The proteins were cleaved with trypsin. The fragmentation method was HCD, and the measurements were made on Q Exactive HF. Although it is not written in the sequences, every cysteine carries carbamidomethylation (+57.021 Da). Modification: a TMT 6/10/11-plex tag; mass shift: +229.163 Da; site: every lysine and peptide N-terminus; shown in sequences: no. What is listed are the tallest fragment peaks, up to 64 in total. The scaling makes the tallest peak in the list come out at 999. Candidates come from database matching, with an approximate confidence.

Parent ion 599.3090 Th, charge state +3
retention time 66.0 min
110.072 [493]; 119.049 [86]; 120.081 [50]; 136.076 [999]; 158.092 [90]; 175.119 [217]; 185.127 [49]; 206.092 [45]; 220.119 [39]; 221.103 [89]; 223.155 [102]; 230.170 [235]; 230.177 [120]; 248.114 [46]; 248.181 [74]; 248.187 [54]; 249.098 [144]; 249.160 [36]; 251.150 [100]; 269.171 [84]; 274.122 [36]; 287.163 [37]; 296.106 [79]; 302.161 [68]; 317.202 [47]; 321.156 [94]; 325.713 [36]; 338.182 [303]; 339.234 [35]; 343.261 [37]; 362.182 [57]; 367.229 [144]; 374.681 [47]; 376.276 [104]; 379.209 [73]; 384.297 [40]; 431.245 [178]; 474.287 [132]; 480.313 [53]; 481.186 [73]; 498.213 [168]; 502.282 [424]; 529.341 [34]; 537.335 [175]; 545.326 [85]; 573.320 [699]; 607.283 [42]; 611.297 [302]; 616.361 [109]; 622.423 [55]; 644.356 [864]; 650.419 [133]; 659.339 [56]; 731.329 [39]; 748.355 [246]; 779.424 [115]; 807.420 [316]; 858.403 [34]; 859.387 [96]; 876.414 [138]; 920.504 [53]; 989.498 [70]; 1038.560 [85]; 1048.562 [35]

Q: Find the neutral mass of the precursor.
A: Computed: 1794.905 Da. Method: (m/z − 1.00728) × 3.

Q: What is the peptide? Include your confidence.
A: SNAAAYLQHLCYR
Assignment confidence: 0.99

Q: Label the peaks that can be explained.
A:
| m/z | ion |
|---|---|
| 175.12 | y1 |
| 338.18 | y2 |
| 498.21 | y3 |
| 611.30 | y4 |
| 748.36 | y5 |
| 374.68 | y5^2 |
| 876.41 | y6 |
| 989.50 | y7 |
| 317.20 | b1 |
| 431.25 | b2 |
| 502.28 | b3 |
| 573.32 | b4 |
| 644.36 | b5 |
| 807.42 | b6 |
| 920.50 | b7 |
| 1048.56 | b8 |
| 158.09 | y1-17 |
| 321.16 | y2-17 |
| 481.19 | y3-17 |
| 731.33 | y5-17 |
| 859.39 | y6-17 |
| 474.29 | a3 |
| 545.33 | a4 |
| 616.36 | a5 |
| 779.42 | a6 |
| 223.16 | HL-28 internal |
| 251.15 | HL internal |
| 274.12 | LC internal |
| 379.21 | LQH internal |
| 110.07 | imm(H) |
| 136.08 | imm(Y) |
| 230.17 | intact tag |

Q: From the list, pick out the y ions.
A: y1, y2, y3, y4, y5, y6 and y7.

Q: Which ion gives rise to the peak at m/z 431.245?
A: m/z 431.245 is b2: the first 2 residues (SN), charge 1+.